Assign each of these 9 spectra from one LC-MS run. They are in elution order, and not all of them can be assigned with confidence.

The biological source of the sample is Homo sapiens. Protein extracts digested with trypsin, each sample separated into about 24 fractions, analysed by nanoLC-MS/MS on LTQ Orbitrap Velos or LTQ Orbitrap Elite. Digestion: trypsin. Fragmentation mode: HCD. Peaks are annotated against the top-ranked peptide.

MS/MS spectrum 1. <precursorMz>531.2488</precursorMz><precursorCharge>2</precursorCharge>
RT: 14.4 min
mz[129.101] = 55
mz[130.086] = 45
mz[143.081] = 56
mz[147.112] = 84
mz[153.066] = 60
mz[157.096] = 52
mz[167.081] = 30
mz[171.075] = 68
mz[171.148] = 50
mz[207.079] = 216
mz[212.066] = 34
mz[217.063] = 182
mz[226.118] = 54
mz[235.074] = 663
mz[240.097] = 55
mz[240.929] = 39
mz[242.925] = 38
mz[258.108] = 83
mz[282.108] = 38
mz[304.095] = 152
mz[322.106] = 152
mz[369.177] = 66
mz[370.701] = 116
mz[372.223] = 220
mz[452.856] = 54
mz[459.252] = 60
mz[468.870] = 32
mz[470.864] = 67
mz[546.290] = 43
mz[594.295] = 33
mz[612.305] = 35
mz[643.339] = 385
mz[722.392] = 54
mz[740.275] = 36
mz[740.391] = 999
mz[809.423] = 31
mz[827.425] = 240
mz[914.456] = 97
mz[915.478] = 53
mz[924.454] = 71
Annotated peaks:
129.101 y1-H2O
130.086 y1-NH3
147.112 y1
171.075 b2-CH4SO
207.079 a2
217.063 b2-H2O
226.118 int PQ
235.074 b2
258.108 b3-CH4SO
304.095 b3-H2O
322.106 b3
369.177 int SSPP
370.701 y7++
372.223 y3
459.252 y4
546.290 y5
643.339 y6
740.391 y7
827.425 y8
914.456 y9
Candidate sequences:
- M[Oxidation]SSPPSSPQK | near certain
PTMs: oxidation on M1 | Calculated mass: 1060.4859 Da | Error: -2.7 ppm | Source protein: Fibronectin type-III domain-containing protein 3A (FNDC3A, Q9Y2H6) | Location: 201-210 | Residues the ladder does not order: P8-Q9

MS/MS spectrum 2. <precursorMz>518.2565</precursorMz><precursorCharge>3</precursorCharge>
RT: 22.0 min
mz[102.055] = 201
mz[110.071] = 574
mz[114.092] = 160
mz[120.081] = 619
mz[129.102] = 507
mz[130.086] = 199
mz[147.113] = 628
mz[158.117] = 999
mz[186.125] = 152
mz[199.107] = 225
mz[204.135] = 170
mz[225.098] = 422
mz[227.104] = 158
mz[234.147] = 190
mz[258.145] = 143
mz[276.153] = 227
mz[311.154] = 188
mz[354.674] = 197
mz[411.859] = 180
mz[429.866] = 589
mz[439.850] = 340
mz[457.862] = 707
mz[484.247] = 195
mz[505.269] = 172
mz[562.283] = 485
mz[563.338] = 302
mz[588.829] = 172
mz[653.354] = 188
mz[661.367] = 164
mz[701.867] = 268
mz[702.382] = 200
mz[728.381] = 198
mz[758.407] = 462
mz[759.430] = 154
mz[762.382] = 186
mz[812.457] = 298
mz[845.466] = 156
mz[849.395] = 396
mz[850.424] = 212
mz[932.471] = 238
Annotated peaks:
102.055 Imm-E
110.071 Imm-H
129.102 y1-H2O
130.086 y1-NH3
147.113 y1
199.107 a2
227.104 b2
234.147 y2
258.145 int GSL
311.154 b6++
354.674 b7++
484.247 b5
505.269 y5
562.283 y6
661.367 y7
758.407 y8
932.471 y10
Candidate sequences:
- PEGSLHSSPVGPSSSK | near certain
PTMs: none | Calculated mass: 1551.7529 Da | Error: -3.4 ppm | Source protein: Zinc finger CCCH domain-containing protein 4 (ZC3H4, Q9UPT8) | Location: 901-916 | Residues the ladder does not order: P1-E2, G3-L5, P12-S14

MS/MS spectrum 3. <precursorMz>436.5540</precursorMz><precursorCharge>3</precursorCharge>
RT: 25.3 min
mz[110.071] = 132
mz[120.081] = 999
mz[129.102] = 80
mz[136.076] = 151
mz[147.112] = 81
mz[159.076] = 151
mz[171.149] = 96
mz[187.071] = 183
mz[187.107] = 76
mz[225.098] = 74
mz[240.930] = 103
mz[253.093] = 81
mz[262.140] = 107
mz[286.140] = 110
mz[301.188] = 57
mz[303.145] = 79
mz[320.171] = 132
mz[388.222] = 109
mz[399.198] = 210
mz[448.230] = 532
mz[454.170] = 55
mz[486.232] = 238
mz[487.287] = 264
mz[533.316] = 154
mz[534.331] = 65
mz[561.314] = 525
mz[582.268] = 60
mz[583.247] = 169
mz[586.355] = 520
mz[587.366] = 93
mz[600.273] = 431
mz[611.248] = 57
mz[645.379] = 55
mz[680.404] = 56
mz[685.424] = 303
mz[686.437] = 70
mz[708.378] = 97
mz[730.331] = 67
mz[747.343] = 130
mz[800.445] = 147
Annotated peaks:
110.071 Imm-H
120.081 Imm-F
129.102 y1-H2O
136.076 Imm-Y
147.112 y1
225.098 int SH
253.093 int HD
262.140 y2
303.145 b2-NH3
320.171 b2
399.198 y3
448.230 b3
454.170 int NSHD
486.232 y4
533.316 a4
561.314 b4
582.268 y5-H2O
583.247 y5-NH3
600.273 y5
708.378 b5
747.343 y6
Candidate sequences:
- YRQLFNSHDK | near certain
PTMs: none | Calculated mass: 1306.6418 Da | Error: -1.3 ppm | Source protein: Intersectin-1 (ITSN1, Q15811) | Location: 225-234 | Residues the ladder does not order: Y1-R2

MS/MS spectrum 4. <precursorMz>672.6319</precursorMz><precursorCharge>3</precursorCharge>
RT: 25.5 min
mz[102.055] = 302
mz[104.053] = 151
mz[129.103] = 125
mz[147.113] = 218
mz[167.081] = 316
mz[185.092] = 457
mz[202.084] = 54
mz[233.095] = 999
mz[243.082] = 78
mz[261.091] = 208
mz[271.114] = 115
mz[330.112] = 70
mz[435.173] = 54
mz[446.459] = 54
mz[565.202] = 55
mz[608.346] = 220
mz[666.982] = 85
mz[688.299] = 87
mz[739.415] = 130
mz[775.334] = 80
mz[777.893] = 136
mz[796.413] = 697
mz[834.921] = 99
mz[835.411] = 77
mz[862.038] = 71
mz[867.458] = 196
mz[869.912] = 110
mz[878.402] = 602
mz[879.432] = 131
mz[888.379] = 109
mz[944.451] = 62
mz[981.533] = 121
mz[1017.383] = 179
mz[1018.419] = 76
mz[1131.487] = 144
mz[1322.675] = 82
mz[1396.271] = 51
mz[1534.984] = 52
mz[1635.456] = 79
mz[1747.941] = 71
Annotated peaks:
102.055 a1
104.053 Imm-M
129.103 y1-H2O
147.113 y1
202.084 int SN
233.095 a2
243.082 b2-H2O
261.091 b2
330.112 b3-H2O
608.346 y5
796.413 y7
867.458 y8
878.402 y16++
1017.383 b9-H2O
Candidate sequences:
- EMSNC[Carbamidomethyl]RAGENAGMGRFTK | very likely
PTMs: carbamidomethylation on C5 | Calculated mass: 2014.8771 Da | Error: -1.6 ppm | Source protein: EMILIN-2 (EMILIN2, Q9BXX0) | Location: 628-645 | Residues the ladder does not order: E1-M2, S3-N10, G12-M13, G14-T17

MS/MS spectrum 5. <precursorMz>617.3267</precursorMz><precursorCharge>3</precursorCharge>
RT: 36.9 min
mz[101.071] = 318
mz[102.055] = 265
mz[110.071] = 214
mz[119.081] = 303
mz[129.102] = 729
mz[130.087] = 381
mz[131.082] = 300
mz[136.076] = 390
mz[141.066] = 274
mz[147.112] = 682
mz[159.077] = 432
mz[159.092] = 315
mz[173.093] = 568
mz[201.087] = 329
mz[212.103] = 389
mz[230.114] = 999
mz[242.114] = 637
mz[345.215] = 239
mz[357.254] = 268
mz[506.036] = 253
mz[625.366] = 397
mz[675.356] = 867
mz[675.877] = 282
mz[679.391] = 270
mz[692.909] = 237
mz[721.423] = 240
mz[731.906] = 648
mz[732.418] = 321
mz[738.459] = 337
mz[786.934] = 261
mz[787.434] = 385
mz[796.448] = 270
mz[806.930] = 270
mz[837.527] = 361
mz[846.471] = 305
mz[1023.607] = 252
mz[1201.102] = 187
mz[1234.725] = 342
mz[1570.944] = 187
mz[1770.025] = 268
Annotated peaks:
101.071 Imm-Q
110.071 Imm-H
129.102 y1-H2O
130.087 y1-NH3
131.082 a2
141.066 b2-H2O
147.112 y1
159.077 b2
159.092 Imm-W
242.114 b3-H2O
675.356 y11++
721.423 y6-NH3
731.906 y12++
786.934 y13-H2O++
787.434 y13-H2O++ 13C
Candidate sequences:
- GTTQIDPNWVIRHQGK | very likely
PTMs: none | Calculated mass: 1848.9595 Da | Error: -0.7 ppm | Source protein: Thrombospondin-2 (THBS2, P35442) | Location: 971-986 | Residues the ladder does not order: G1-T2, T3-Q4, D6-G15

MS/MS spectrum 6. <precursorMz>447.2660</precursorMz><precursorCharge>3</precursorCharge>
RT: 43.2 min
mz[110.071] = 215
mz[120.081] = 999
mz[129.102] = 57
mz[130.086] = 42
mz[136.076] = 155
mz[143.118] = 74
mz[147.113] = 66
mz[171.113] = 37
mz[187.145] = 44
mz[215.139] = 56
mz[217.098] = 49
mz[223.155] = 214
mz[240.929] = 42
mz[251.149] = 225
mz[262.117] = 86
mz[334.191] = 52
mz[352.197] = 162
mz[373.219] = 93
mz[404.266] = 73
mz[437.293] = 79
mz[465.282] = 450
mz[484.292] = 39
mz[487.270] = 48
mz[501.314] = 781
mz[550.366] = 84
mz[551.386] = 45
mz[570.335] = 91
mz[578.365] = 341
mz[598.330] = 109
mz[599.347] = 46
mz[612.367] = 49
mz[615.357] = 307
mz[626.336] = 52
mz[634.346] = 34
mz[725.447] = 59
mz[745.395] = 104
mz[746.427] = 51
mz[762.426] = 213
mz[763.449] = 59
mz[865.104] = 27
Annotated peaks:
110.071 Imm-H
120.081 Imm-F
129.102 y1-H2O
130.086 y1-NH3
147.113 y1
187.145 int IT-CO
215.139 int IT
223.155 a2
251.149 b2
262.117 int FN
352.197 b3
465.282 b4
484.292 y4-NH3
501.314 y4
550.366 a5
578.365 b5
598.330 y5-NH3
615.357 y5
745.395 y6-NH3
762.426 y6
Candidate sequences:
- HITLIFNPTRK | near certain
PTMs: none | Calculated mass: 1338.7772 Da | Error: -0.8 ppm | Residues the ladder does not order: H1-I2, P8-R10

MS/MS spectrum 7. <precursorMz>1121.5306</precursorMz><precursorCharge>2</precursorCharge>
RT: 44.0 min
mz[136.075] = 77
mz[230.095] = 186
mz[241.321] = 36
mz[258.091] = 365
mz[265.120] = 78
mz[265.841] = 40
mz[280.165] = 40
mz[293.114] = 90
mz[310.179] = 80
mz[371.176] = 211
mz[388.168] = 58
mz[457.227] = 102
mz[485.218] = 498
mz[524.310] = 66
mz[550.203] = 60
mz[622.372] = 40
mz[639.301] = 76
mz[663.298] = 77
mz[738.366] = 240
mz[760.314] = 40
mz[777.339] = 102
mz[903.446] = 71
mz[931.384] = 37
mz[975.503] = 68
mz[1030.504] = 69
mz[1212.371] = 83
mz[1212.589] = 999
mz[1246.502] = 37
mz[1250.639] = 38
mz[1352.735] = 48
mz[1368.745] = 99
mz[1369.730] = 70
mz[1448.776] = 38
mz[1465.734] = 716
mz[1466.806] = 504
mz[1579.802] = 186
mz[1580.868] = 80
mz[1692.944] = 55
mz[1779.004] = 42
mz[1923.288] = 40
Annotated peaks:
136.075 Imm-Y
230.095 int PC[Carbamidomethyl]-CO
258.091 int PC[Carbamidomethyl]
265.120 a2
293.114 b2
310.179 y2
371.176 int PC[Carbamidomethyl]L
388.168 int C[Carbamidomethyl]LN
485.218 int PC[Carbamidomethyl]LN
524.310 y4
550.203 b4
777.339 b6
931.384 b8
1212.589 y10
1465.734 y13
1579.802 y14
Candidate sequences:
- YEPC[Carbamidomethyl]LNPGVPENGYQTLYK | very likely
PTMs: carbamidomethylation on C4 | Calculated mass: 2241.0412 Da | Error: +2.4 ppm | Source protein: Seizure 6-like protein 2 (SEZ6L2, Q6UXD5) | Location: 768-786 | Residues the ladder does not order: Y1-E2, P3-C4, P7-G8, P10-Q15, T16-L17, Y18-K19

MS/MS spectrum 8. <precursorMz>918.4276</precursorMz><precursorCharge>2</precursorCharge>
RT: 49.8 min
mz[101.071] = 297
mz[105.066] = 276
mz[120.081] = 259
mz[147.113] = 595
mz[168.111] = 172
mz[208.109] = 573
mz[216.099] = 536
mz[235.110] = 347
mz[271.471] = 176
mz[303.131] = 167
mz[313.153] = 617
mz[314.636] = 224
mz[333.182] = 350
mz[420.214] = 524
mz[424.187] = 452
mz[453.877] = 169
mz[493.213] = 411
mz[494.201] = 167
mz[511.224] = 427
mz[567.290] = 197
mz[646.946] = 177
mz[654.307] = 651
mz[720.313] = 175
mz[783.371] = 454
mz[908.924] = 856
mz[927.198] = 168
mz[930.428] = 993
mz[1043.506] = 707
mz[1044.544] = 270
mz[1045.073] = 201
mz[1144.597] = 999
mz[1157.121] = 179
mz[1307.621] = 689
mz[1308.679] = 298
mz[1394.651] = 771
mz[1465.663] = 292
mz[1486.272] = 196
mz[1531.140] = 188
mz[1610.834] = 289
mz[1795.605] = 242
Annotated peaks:
101.071 a1
120.081 Imm-F
147.113 y1
208.109 b2-H2O
216.099 int SQ
235.110 int SF
303.131 int SQS
313.153 b3
333.182 y3
420.214 y4
424.187 b4-NH3
511.224 b5-NH3
654.307 y6
908.924 parent-H2O++
930.428 y8
1043.506 y9
1307.621 y11
1394.651 y12
Candidate sequences:
- QPSQSYTLFESFSGEK picked at isotope +1 | very likely
PTMs: none | Calculated mass: 1833.8421 Da | Source protein: Oncostatin-M-specific receptor subunit beta (OSMR, Q99650) | Location: 270-285 | Residues the ladder does not order: Q1-S3, Y6-T7, F9-E10, S11-F12, G14-E15

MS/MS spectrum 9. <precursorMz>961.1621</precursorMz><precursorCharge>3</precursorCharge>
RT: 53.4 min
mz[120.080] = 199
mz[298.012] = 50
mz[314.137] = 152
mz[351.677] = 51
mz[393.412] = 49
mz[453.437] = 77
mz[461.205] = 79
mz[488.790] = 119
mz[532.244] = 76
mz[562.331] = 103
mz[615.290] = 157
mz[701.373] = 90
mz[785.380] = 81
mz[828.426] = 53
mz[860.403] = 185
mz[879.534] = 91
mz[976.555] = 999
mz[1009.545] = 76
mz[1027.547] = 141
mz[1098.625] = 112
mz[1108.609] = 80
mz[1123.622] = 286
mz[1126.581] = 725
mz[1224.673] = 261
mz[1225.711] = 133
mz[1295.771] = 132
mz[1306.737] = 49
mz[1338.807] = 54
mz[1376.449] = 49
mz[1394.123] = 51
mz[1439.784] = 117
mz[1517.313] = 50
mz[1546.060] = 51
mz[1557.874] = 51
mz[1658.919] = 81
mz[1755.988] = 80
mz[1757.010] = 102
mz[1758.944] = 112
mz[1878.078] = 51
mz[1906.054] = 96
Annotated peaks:
120.080 Imm-F
461.205 int PTDF
785.380 b15-NH3++
976.555 y9
1123.622 y10
1126.581 b11
1224.673 y11
Candidate sequences:
- ETVSQRPGATVPTDFATFPSSAFLRAK | toss-up